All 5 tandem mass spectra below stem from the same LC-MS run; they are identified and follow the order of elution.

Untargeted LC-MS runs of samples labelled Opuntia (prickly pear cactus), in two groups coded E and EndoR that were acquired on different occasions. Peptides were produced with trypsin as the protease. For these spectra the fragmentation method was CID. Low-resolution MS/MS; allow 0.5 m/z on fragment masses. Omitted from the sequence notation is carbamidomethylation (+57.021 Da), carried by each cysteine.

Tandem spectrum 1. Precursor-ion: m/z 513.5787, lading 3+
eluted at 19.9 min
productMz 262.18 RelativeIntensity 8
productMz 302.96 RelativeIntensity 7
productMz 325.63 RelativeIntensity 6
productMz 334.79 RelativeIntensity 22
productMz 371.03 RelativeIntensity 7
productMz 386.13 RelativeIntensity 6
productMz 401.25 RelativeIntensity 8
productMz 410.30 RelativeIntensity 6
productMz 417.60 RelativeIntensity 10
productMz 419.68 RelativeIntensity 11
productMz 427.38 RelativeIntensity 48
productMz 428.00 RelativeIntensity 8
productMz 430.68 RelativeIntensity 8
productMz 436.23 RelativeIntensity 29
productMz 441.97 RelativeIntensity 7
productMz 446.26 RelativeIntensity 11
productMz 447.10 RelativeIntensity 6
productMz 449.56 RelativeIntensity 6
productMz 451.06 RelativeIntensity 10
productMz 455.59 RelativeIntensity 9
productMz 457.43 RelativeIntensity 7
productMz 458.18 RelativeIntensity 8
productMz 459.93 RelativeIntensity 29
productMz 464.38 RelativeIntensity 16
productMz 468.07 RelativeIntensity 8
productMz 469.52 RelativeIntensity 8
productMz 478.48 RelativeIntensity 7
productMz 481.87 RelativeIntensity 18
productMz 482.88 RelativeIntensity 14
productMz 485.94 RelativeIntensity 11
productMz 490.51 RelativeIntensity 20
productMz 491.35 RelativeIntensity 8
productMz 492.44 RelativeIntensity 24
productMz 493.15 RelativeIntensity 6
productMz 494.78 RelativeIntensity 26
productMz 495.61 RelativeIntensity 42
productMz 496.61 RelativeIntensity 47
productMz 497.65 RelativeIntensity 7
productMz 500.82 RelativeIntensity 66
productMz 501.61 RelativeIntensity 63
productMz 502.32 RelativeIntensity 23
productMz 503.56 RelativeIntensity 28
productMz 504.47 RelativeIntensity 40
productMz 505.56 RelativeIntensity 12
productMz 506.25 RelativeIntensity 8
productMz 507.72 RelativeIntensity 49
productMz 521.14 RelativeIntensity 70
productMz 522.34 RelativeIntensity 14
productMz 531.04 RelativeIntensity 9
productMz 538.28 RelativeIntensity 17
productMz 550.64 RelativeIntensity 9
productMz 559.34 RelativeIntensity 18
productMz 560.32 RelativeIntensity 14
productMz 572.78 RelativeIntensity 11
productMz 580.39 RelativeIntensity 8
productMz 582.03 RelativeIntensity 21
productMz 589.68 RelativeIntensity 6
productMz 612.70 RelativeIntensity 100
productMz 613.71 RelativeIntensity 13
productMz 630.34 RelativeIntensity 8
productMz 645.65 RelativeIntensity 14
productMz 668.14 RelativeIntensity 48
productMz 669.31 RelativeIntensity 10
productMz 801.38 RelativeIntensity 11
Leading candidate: KASNSAPGSAFGSDSR - high
Matched peaks: y2 (262.18), y4 (464.38), y5 (521.14), y6 (668.14), y6++ (334.79), b4 (401.25), b6 (559.34), b10++ (436.23), b12++ (538.28), b13++ (582.03), b10-H2O++ (427.38), b11-H2O++ (500.82), precursor-H2O+++ (507.72), y5 isotope (522.34), y6 isotope (669.31)

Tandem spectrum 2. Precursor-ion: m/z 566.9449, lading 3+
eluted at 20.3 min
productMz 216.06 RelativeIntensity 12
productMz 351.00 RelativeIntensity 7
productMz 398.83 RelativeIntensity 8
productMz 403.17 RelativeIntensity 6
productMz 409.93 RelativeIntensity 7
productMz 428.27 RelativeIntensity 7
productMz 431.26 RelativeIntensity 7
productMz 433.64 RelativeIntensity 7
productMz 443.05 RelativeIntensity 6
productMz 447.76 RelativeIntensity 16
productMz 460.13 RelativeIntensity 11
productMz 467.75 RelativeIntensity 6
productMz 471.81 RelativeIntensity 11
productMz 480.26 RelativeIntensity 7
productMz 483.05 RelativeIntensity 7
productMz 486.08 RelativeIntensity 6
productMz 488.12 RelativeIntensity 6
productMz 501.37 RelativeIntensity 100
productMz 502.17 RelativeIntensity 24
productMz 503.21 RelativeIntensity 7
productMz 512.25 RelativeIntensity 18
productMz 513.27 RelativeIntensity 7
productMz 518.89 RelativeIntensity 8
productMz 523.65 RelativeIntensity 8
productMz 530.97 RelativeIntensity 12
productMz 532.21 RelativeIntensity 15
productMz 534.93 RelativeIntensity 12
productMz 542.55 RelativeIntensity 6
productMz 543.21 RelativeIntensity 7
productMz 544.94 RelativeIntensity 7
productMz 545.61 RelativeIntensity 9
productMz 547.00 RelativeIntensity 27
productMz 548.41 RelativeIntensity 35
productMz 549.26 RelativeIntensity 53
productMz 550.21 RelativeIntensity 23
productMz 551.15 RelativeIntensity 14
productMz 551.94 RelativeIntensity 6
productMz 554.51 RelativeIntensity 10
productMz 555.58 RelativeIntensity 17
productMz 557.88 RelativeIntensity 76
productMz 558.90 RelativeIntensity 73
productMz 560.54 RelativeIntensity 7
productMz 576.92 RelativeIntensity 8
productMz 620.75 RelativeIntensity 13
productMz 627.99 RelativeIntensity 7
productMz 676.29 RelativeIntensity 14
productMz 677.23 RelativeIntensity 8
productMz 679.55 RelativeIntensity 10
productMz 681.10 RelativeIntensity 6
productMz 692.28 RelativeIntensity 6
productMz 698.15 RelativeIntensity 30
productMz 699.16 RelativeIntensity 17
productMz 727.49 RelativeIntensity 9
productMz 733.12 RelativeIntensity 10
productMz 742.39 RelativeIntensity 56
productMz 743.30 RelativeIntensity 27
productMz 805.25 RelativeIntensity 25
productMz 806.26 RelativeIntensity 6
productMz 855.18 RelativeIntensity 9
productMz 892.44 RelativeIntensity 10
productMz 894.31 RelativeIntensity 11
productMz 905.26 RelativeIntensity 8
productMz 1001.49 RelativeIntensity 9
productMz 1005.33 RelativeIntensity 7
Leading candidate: SKPGEAGAPVEESPESK - high
Matched peaks: y4 (460.13), y5 (547.00), y6 (676.29), y7 (805.25), y7++ (403.17), y9 (1001.49), y9++ (501.37), y15++ (742.39), b2 (216.06), b8 (698.15), b10 (894.31), b10++ (447.76), b11++ (512.25), b12++ (576.92), b13++ (620.75), y4-NH3 (443.05), b15++ or y15-H2O++ (733.12), y6 isotope (677.23), b8 isotope (699.16)

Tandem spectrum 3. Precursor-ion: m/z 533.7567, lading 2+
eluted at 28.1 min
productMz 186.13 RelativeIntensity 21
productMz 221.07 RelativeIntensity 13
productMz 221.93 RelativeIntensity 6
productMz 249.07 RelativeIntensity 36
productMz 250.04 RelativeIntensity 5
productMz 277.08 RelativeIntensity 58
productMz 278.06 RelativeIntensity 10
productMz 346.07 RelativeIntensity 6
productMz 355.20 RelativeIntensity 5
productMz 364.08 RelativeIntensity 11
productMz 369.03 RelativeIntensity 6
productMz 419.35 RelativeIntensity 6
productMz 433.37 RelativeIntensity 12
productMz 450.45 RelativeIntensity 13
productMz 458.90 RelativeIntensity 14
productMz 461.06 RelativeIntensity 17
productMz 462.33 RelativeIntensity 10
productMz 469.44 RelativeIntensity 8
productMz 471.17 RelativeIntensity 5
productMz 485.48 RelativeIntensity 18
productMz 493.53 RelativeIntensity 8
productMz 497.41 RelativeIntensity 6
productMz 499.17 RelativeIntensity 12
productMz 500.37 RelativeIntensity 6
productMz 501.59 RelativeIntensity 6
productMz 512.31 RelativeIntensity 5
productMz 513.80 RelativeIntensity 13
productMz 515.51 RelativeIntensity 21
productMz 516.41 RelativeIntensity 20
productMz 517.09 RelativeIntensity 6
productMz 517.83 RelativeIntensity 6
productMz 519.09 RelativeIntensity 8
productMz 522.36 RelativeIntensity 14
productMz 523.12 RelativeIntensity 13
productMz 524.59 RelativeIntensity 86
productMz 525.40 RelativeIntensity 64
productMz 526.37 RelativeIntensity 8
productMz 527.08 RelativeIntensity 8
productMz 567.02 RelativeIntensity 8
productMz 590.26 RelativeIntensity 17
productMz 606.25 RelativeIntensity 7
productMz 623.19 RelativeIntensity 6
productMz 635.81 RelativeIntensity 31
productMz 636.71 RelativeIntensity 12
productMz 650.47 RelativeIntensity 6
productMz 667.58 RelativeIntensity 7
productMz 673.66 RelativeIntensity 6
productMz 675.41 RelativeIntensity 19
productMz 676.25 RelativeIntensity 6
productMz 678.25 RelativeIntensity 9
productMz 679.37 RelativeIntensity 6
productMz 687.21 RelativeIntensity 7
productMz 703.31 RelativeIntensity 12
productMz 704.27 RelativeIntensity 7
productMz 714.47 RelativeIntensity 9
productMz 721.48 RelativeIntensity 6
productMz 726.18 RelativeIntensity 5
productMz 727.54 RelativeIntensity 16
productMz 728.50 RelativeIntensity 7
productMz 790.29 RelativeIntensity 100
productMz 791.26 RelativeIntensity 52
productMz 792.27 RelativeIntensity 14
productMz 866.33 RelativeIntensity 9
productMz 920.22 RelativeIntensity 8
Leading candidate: FESLEDAQK - high
Matched peaks: y4 (461.06), y5 (590.26), y6 (703.31), y7 (790.29), b2 (277.08), b3 (364.08), b5 (606.25), b8 (920.22), a2 (249.07), precursor-H2O++ (524.59), y6 isotope (704.27), y7 isotope (791.26)

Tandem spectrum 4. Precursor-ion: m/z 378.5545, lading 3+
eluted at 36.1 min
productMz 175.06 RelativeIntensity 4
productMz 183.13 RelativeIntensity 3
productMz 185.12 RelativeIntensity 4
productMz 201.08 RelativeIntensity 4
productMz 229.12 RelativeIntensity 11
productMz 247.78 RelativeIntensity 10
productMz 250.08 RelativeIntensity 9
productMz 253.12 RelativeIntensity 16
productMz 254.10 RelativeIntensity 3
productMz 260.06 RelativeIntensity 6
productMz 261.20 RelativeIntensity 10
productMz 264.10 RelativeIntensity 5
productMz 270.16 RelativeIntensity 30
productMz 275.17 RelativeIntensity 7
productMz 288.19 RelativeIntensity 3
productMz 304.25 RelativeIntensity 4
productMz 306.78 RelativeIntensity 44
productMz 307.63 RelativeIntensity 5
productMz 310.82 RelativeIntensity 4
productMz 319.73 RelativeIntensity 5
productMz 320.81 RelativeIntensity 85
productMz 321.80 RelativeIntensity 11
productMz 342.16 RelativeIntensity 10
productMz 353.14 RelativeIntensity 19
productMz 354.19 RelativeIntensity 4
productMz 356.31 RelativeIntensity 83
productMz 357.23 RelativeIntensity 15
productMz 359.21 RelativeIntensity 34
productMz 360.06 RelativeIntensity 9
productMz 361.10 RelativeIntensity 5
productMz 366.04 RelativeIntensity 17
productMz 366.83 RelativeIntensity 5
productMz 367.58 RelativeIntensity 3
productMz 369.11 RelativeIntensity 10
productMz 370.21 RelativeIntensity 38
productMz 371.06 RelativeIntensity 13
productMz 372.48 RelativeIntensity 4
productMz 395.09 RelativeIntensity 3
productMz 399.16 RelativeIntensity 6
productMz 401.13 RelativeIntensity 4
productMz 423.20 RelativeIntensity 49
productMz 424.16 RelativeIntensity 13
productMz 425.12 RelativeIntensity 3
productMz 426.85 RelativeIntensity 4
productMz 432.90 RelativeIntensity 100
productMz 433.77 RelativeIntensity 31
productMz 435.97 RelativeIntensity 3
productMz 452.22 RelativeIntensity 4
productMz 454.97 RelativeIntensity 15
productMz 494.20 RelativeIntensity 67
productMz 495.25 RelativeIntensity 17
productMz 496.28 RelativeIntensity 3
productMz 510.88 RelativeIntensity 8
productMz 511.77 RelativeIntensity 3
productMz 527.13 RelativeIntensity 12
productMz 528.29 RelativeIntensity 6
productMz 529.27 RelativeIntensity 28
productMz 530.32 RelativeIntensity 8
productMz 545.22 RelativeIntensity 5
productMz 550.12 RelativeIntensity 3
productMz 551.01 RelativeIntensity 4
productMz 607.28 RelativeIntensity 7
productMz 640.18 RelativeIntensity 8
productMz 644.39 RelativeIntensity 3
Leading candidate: LRPCLAYLK - high
Matched peaks: y2 (260.06), y3 (423.20), y4++ (247.78), y5 (607.28), y7++ (432.90), b2 (270.16), b4 (527.13), b5 (640.18), b5++ (320.81), b6++ (356.31), b2-NH3 (253.12), y4 or b8++ (494.20), y3 isotope (424.16)

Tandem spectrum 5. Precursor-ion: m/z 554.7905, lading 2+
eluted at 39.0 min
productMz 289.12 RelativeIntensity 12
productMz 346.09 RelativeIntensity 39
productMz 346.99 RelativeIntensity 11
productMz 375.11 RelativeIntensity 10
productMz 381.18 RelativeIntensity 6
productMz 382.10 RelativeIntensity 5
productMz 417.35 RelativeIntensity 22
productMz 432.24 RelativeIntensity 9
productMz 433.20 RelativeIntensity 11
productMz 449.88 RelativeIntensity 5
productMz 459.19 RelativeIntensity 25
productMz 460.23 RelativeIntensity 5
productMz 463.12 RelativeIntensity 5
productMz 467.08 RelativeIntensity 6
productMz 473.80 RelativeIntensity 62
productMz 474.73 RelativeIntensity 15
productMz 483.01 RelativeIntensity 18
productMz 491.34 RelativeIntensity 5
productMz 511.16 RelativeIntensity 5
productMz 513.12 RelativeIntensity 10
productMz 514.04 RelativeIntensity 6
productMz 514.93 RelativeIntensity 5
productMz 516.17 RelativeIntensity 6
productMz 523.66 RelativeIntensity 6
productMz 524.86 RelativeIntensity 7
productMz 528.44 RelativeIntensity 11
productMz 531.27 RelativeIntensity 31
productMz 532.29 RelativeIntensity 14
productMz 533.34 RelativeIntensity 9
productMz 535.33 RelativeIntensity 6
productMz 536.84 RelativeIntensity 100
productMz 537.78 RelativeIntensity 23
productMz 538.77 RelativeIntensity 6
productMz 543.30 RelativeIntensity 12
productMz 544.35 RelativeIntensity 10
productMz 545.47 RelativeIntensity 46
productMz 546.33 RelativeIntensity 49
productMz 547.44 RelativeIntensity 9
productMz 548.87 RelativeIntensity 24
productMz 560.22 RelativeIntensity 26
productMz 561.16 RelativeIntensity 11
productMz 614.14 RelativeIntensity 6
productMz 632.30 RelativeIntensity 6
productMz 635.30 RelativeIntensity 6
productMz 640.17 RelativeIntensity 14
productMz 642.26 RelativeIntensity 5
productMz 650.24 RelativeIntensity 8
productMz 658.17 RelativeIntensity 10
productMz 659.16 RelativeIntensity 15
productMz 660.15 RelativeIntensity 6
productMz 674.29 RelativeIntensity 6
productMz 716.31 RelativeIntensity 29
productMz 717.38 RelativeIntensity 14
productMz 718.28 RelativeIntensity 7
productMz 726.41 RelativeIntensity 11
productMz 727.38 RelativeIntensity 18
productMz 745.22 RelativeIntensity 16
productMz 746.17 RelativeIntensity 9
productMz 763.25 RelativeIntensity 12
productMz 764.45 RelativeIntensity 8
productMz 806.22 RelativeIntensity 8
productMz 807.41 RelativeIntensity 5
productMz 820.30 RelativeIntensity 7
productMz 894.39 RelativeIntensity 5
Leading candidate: GSTFGVTIGNR - high
Matched peaks: y2 (289.12), y3 (346.09), y4 (459.19), y5 (560.22), y6 (659.16), y7 (716.31), b7 (650.24), b8 (763.25), b9 (820.30), y6-NH3 (642.26), y9-H2O++ (473.80), b4-H2O (375.11), b7-H2O (632.30), b8-H2O (745.22), y8++ or b5-H2O (432.24), precursor-H2O++ (545.47), y4 isotope (460.23), y5 isotope (561.16), y6 isotope (660.15), y7 isotope (717.38), b8-H2O isotope (746.17)